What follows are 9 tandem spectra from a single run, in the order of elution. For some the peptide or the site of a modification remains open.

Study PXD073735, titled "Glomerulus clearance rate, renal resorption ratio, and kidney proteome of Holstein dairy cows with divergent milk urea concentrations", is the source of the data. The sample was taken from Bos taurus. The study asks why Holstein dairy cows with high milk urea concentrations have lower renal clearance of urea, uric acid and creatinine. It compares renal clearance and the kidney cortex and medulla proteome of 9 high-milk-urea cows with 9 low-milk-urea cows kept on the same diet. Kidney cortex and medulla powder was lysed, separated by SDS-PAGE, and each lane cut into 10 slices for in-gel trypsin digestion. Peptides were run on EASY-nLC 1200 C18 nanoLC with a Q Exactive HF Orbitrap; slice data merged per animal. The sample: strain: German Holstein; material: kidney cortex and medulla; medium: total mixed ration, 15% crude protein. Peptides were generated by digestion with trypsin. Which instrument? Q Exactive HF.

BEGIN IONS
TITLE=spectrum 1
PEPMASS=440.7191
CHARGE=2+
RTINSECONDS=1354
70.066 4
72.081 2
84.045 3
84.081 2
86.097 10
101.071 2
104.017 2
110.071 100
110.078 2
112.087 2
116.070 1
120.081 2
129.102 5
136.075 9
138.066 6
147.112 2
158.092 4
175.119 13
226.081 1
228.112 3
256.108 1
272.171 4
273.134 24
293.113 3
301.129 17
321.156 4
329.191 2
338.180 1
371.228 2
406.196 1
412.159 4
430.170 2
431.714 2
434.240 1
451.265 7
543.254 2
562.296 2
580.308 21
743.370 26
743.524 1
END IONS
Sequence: unknown
Measured neutral mass: 879.424 Da

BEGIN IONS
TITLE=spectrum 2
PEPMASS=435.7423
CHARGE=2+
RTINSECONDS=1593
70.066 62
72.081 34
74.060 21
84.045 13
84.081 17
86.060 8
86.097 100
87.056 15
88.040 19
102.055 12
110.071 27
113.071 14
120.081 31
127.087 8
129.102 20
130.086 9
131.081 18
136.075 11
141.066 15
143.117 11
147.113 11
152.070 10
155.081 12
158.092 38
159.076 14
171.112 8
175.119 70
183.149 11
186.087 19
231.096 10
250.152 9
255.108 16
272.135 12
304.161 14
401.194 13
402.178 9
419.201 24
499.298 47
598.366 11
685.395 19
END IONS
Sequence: NASVPNLR
Probability correct: 0.70
Measured neutral mass: 869.470 Da
Fragment annotation: 175.119 = y1+; 499.298 = y4+; 250.152 = y4++; 598.366 = y5+; 685.395 = y6+; 186.087 = b2+; 255.108 = b3-H2O+; 87.056 = a1+; 158.092 = a2+; 131.081 = internal AS-CO; 141.066 = internal AS-H2O; 159.076 = internal AS; 70.066 = imm(P); 72.081 = imm(V); 86.097 = imm(L/I)

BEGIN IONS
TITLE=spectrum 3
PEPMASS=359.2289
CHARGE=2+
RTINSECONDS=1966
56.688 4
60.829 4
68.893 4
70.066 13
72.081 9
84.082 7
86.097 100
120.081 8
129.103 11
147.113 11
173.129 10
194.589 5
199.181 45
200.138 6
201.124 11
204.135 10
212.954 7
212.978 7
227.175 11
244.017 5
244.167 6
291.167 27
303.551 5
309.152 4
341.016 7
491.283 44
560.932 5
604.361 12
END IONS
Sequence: LLSISGK
Probability correct: 0.40
Not ruled out: ILSLSGK (0.40)
Measured neutral mass: 716.443 Da
Fragment annotation for the first candidate: 147.113 = y1+; 204.135 = y2+; 291.167 = y3+; 491.283 = y5+; 604.361 = y6+; 227.175 = b2+; 129.103 = y1-H2O+; 199.181 = a2+; 173.129 = internal LS-CO; 201.124 = internal LS; 84.082 = imm(K-NH3); 86.097 = imm(L/I)

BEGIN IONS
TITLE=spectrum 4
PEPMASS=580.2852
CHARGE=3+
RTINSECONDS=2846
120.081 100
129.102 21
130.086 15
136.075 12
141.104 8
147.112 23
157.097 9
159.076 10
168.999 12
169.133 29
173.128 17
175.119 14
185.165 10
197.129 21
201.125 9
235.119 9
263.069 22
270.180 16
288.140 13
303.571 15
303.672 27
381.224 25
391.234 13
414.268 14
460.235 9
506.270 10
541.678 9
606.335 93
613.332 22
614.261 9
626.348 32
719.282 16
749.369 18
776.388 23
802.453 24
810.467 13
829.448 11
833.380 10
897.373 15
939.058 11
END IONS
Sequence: C[Propionamide]IC[Propionamide]AEGFAPVPGAPHK
Probability correct: 0.90
Matched intensity: 53%; Bonds covered: 6 of 15; Measured neutral mass: 1737.834 Da
Fragment annotation: 147.112 = y1+; 381.224 = y3+; 606.335 = y6+; 303.672 = y6++; 802.453 = y8+; 288.140 = b2+; 719.282 = b6+; 129.102 = y1-H2O+; 130.086 = y1-NH3+; 169.133 = internal PV-CO; 197.129 = internal PV; 235.119 = internal PH; 120.081 = imm(F)

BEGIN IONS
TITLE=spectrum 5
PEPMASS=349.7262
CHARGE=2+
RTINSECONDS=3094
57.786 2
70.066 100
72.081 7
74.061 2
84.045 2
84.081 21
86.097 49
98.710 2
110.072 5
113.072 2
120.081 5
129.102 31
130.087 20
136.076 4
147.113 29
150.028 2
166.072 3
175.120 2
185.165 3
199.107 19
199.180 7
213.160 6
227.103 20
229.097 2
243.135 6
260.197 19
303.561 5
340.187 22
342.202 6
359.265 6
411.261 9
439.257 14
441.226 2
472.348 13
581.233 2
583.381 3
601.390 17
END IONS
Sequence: no reliable match
Measured neutral mass: 697.438 Da

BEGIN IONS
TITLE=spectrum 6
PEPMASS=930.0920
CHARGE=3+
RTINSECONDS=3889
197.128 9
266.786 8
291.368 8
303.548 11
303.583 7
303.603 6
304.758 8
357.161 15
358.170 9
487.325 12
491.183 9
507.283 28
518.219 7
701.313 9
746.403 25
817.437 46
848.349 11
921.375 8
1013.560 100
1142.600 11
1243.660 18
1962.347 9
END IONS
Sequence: M[Oxidation]TEEPLM[Oxidation]C[Propionamide]AYC[Propionamide]VTEPVAGSDVAGIK
Probability correct: 0.90
Matched intensity: 67%; Bonds covered: 6 of 24; Measured neutral mass: 2787.254 Da
Fragment annotation: 487.325 = y5+; 746.403 = y8+; 817.437 = y9+; 1013.560 = y11+; 507.283 = y11++; 1142.600 = y12+; 1243.660 = y13+; 197.128 = internal PV

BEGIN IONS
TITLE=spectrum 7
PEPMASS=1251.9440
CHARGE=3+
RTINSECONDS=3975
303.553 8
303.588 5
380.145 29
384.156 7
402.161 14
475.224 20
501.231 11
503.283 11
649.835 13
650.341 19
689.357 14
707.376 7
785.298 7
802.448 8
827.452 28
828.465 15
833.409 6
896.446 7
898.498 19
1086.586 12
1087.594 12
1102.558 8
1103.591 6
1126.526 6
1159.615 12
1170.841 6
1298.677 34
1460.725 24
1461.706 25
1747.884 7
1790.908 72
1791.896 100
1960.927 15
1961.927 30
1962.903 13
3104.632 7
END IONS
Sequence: unknown
Measured neutral mass: 3752.810 Da

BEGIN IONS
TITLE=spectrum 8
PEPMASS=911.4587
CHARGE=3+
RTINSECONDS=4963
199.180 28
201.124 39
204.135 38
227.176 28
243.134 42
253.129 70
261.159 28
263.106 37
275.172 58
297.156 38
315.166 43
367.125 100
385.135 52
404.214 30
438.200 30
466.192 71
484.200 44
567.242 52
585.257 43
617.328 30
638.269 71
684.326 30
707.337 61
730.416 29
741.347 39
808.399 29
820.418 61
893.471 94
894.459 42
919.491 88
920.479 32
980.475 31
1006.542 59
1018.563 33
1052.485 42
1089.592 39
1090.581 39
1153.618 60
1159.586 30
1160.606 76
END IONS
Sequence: none found
Measured neutral mass: 2731.354 Da

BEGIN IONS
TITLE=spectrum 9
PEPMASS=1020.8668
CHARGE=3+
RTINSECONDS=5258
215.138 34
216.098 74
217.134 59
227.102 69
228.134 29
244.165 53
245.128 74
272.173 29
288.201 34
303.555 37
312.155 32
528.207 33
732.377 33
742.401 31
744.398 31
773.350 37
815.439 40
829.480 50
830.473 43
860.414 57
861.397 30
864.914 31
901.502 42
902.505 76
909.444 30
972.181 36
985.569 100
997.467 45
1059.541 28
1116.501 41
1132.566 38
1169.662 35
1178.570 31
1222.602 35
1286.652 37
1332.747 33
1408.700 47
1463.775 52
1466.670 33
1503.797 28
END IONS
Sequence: FPPLYSSYAELDTIMYALGVGASIKEPK
Probability correct: 0.60
Measured neutral mass: 3059.579 Da
Fragment annotation: 244.165 = y2+; 829.480 = y8+; 985.569 = y10+; 1332.747 = y13+; 1463.775 = y14+; 1408.700 = y26++; 245.128 = b2+; 830.473 = y16-H2O++; 1466.670 = b13-H2O+; 217.134 = a2+; 216.098 = internal GAS; 228.134 = internal VGA